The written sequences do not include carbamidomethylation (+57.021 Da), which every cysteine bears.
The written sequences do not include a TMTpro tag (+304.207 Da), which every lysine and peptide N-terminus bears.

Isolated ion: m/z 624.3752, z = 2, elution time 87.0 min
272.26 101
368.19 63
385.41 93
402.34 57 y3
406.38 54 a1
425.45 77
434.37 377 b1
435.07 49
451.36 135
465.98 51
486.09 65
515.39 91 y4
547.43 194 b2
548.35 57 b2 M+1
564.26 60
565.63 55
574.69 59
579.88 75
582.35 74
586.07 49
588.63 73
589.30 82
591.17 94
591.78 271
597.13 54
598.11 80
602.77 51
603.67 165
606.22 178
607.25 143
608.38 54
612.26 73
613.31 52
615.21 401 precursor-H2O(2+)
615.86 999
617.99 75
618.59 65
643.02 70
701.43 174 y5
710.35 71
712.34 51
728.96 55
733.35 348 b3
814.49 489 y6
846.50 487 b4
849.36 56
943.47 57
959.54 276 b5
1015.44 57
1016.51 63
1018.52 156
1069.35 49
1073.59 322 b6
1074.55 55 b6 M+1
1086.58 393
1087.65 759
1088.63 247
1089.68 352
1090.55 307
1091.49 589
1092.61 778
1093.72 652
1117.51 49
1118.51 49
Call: ELWILNR
Est. probability: 99%
Molecular formula: C52[13C]7H95N13[15N]2O14; Calculated monoisotopic mass: 1246.7358 Da; Intensity explained: 29%; Bonds covered: 6 of 6; Source protein: Aminopeptidase N (ANPEP, P15144); Organism: Homo sapiens; Stretches of unproven order: none

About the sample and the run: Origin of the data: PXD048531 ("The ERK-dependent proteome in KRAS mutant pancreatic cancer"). Sample: Homo sapiens. The sample: material: cultured cells; health: pancreatic ductal adenocarcinoma (KRAS mutant); extract: total peptides (global proteome); multiplexed conditions: SCH772984 1 uM vs vehicle (DMSO), 1 h and 24 h; fraction: 16. The enzyme used for digestion was trypsin. Measured on Orbitrap Fusion Lumos (CID). Low-resolution MS/MS; allow 0.5 m/z on fragment masses.